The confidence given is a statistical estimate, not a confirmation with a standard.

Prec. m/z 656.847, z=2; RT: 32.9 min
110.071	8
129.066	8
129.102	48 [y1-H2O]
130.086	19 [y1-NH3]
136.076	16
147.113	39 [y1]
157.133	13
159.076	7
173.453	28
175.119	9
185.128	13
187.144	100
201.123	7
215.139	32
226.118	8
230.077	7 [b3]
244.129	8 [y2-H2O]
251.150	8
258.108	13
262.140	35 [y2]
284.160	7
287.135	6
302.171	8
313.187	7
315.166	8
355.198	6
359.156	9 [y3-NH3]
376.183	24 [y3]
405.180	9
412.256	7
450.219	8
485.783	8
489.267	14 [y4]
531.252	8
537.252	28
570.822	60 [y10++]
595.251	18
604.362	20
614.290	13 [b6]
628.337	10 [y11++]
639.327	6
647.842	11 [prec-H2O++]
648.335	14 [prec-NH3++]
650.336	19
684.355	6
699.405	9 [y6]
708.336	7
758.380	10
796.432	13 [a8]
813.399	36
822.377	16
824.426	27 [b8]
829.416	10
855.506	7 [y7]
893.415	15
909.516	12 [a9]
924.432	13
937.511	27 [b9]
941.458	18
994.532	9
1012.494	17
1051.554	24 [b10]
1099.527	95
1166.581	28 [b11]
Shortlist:
#1 GDGLDRPILNDK (0.99)
Modifications: none
Elemental formula: C55H93N17O20
Bonds covered: 9 of 11
Precursor neutral mass: 1311.679 Da
Residues whose order the peaks leave open: L4-D5, P7-I8

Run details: Organisms in this study: Sulfurospirillum multivorans and Sulfurospirillum cavolei NBRC 109482. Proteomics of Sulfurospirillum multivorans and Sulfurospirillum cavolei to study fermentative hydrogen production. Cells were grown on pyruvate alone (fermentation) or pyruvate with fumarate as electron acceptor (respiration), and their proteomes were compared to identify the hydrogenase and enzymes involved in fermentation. Experimental condition: material: cells; extract: crude extract, short SDS gel cleanup. Digestion of the proteins employed trypsin. The instrument in this experiment was Orbitrap Fusion; ions were fragmented by HCD.